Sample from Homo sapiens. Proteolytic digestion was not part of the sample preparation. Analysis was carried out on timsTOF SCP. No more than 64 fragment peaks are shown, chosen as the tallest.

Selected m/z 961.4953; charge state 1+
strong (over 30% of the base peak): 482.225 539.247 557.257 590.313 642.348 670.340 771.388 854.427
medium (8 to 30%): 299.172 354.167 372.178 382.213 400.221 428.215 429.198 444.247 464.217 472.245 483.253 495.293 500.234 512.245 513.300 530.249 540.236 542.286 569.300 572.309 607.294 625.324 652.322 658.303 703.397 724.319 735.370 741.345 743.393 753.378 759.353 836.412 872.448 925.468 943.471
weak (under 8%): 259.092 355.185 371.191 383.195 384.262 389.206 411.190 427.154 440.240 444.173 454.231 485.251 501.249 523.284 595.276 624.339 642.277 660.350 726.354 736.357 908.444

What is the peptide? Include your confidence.
EEIQGLTTA [99%]

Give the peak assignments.
b6 670.340, b5 557.257, b5-H2O 539.247, a6 642.348, y6 590.313, b7 771.388, b8-H2O 854.427, b4-H2O 482.225, b7-H2O 753.378, prec-H2O 943.471, y7 703.397, b4 500.234, b3 372.178, y5-H2O 444.247, internal QGLT 400.221, a7 743.393, y6-H2O 572.309, internal IQG 299.172, a4 472.245, internal EIQG 428.215, b2 259.092, internal EIQ 371.191

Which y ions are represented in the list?
y6 and y7.

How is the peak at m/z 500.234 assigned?
The ion b4 accounts for m/z 500.234: the first 4 residues (EEIQ), charge 1+.

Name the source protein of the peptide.
Alpha-actinin-1 (ACTN1, P12814), residues 542 to 550.

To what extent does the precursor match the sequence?
We calculate m/z 961.4837, so the error is +12.1 ppm.